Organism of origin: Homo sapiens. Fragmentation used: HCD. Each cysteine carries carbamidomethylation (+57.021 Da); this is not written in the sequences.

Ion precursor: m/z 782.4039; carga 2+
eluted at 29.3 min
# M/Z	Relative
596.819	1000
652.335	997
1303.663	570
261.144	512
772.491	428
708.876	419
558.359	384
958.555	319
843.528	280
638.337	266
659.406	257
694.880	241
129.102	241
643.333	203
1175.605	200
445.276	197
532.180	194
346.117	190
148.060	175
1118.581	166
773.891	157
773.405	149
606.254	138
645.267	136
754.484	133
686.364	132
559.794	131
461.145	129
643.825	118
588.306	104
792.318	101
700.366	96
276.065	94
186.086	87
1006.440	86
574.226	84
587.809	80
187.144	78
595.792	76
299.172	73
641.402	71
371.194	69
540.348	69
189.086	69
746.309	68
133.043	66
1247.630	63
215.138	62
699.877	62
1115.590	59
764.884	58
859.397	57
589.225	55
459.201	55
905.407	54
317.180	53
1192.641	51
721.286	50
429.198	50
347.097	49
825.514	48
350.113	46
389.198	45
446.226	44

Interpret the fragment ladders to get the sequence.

The precursor at m/z 782.4039 with charge 2+ has a neutral mass of 1562.793 Da.

y ions, from the C-terminus, starting at water plus a proton (19.018):
y1 148.060: +129.042 = E
y2 261.144: +113.084 = L/I
y3 389.198: +128.054 = Q
y4 446.226: +57.028 = G
y5 606.254: +160.028 = C(+57.02)
y6 721.286: +115.032 = D
y7 792.318: +71.032 = A
y8 905.407: +113.089 = L/I
y9 1006.440: +101.033 = T
y11 1247.630: +241.190 = a gap, perhaps K + L/I
Remainder from the last y ion to MH+: 316.17 = a gap that this step does not resolve

b series from the N-terminal end, starting value H+ (1.007):
b2 189.086: +188.079 = a gap, perhaps G + M, or S + T
b3 317.180: +128.094 = K
b4 445.276: +128.096 = K
b5 558.359: +113.083 = L/I
b6 659.406: +101.047 = T
b7 772.491: +113.085 = L/I
b8 843.528: +71.037 = A
b9 958.555: +115.027 = D
b10 1118.581: +160.026 = C(+57.02)
b11 1175.605: +57.024 = G
b12 1303.663: +128.058 = Q
Delta mass, final b ion to full peptide (MH+ minus water): 242.13 = a gap, perhaps E + L/I, or K + N

Partial sequence: [188.079]KKLTLADCGQLE. L stands for leucine or isoleucine, which have the same mass.

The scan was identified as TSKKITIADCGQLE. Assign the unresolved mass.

- TS: calculated 188.080, observed 188.079
The whole peptide comes to 1562.797 Da, against 1562.793 measured.

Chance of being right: 0.99
Fragment matches: {"imm C(cam)": 133.043, "y1": 148.060, "int. GQ": 186.086, "int. IT-CO": 187.144, "b2": 189.086, "int. IT": 215.138, "y2": 261.144, "int. DC": 276.065, "b3-H2O": 299.172, "b3": 317.180, "int. CGQ": 346.117, "y3-H2O": 371.194, "y3": 389.198, "y4-NH3": 429.198, "b4": 445.276, "y4": 446.226, "int. CGQL": 459.201, "int. DCGQ": 461.145, "b5-H2O": 540.348, "b5": 558.359, "b10++": 559.794, "b11++": 588.306, "y5-NH3": 589.225, "y5": 606.254, "b6-H2O": 641.402, "b12-H2O++": 643.333, "b12-NH3++": 643.825, "b12++": 652.335, "b6": 659.406, "b13-H2O++": 699.877, "b13-NH3++": 700.366, "b13++": 708.876, "y6": 721.286, "b7-H2O": 754.484, "b7": 772.491, "p-H2O++": 773.405, "p-NH3++": 773.891, "y7": 792.318, "b8-H2O": 825.514, "b8": 843.528, "y8": 905.407, "b9": 958.555, "y9": 1006.440, "b10": 1118.581, "b11": 1175.605, "y11": 1247.630, "b12": 1303.663}